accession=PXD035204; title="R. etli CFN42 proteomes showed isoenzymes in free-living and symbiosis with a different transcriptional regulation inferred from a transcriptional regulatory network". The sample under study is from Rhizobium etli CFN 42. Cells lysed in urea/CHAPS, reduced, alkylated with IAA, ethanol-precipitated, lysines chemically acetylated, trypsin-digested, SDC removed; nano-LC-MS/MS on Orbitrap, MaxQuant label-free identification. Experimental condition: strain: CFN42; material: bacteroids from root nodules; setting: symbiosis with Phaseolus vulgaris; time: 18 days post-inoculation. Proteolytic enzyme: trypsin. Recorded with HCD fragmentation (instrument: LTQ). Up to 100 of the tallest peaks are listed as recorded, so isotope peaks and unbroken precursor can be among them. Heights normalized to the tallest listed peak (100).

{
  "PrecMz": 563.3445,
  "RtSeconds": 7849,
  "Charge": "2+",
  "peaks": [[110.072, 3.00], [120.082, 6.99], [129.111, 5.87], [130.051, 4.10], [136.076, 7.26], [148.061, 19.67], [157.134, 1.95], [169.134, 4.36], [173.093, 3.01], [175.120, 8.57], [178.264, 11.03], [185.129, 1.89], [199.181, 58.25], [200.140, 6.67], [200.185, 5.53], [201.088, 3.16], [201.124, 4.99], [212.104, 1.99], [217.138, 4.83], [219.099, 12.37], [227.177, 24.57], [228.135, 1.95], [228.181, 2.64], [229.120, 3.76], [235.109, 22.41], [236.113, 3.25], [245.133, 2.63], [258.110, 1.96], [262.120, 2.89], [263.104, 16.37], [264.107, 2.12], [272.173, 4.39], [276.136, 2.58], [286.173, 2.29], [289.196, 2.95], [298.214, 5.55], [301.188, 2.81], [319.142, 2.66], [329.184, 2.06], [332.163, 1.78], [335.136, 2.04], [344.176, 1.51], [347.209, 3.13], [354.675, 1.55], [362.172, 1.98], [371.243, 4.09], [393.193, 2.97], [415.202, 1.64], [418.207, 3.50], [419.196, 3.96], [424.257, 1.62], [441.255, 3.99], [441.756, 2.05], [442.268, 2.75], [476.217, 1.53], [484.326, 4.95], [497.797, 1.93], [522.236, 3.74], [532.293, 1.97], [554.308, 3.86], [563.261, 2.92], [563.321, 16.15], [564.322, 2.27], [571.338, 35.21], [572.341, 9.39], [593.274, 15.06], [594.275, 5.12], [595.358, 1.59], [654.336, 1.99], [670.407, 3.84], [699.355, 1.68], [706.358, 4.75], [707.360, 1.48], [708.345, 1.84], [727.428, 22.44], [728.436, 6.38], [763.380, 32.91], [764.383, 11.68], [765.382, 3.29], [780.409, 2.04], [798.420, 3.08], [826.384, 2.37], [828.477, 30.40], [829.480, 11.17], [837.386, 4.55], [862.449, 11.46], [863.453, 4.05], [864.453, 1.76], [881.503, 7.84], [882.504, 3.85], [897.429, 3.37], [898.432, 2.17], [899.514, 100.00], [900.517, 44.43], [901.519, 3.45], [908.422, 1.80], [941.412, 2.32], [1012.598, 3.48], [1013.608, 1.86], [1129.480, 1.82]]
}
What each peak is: y(1) +R (175.120) | y(4) +PIW (571.338) | y(5) +V (670.407) | y(6) +G (727.428) | y(7) +T (828.477) | y(8) +A (899.514) | y(9) +I (1012.598) | b(2) +LI (227.177) | b(3) +A (298.214) | y(2)-NH3 (344.176) | y(4)-NH3 (554.308) | y(8)-H2O (881.503) | y(8)-H2O++ (441.255) | y(9)-H2O++ (497.797) | a(2) (199.181) | internal IA-CO (157.134) | internal AT (173.093) | internal IA (185.129) | internal ATGV (329.184) | a(2) isotope (200.185) | b(2) isotope (228.181) | y(8)-H2O++ isotope (441.756) | y(4) isotope (572.341) | y(6) isotope (728.436) | y(7) isotope (829.480) | y(8)-H2O isotope (882.504) | y(8) isotope (900.517) | y(8) 2nd isotope (901.519) | y(9) isotope (1013.608)
Sequence: LIATGVPIWR (almost certain)
PTMs: none
Elemental formula: C54H88N14O12
Calculated mass: 1124.6706 Da
Explained intensity: 53%
From protein: Probable adenylate cyclase protein (RHE_CH02493, Q2K7B6)
Residues: 46-55
Organism: Rhizobium etli
Stretches of unproven order: P7-W9
Probable co-eluting peptide: LMSTFQEAAE [z=2] - y(1) (148.061) | y(2) (219.099) | b(2) (245.133) | b(3) (332.163) | b(6) (708.345) | b(7) (837.386) | b(8) (908.422)